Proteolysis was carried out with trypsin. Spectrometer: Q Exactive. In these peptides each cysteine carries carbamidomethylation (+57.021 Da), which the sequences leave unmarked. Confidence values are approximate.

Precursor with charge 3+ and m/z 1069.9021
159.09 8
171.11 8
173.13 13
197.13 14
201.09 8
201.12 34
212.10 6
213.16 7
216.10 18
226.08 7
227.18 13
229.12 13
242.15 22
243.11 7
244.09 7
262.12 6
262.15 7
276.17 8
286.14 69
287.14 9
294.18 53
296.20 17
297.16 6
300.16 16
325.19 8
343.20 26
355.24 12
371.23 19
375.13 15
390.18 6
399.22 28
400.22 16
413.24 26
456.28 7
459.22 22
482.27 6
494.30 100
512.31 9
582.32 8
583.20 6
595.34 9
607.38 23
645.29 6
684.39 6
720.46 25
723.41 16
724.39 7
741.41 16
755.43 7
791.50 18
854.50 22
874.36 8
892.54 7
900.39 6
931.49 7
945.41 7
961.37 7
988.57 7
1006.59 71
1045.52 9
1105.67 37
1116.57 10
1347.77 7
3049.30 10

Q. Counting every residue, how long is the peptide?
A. Length: 29 residues.

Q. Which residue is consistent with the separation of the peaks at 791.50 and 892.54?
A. Gap: 101.04 | Match: threonine (T) | Residue mass: 101.05

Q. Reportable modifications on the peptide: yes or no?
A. No reportable modification.

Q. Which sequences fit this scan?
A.
1) VADILTQLLQTDDSAEFNQVNTALISIFK [firm]

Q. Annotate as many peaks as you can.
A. b2 (171.11); int(IS-CO) (173.13); int(AE) (201.09); int(IS) (201.12); int(NT) (216.10); int(IL) (227.18); int(DI) (229.12); int(QL) (242.15); int(NQ) (243.11); int(FN) (262.12); y2-H2O (276.17); b3 (286.14); int(NTA) (287.14); y2 (294.18); int(ADI) (300.16); int(LTQ-H2O) (325.19); int(LTQ) (343.20); int(QLL) (355.24); a4 (371.23); int(FNQ) (390.18); b4 (399.22); int(NTAL) (400.22); int(ADIL) (413.24); int(ILTQ) (456.28); y4 (494.30); b5 (512.31); b6-H2O (595.34); y5 (607.38); y6 (720.46); b7-H2O (723.41); b7-NH3 (724.39); b7 (741.41); y7 (791.50); b8 (854.50); y8 (892.54); y9 (1006.59); y10 (1105.67); y12 (1347.77)

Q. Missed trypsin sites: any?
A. The peptide contains none.

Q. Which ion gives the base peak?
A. For m/z 494.30, the assignment is y4: the last 4 residues (SIFK), charge 1+.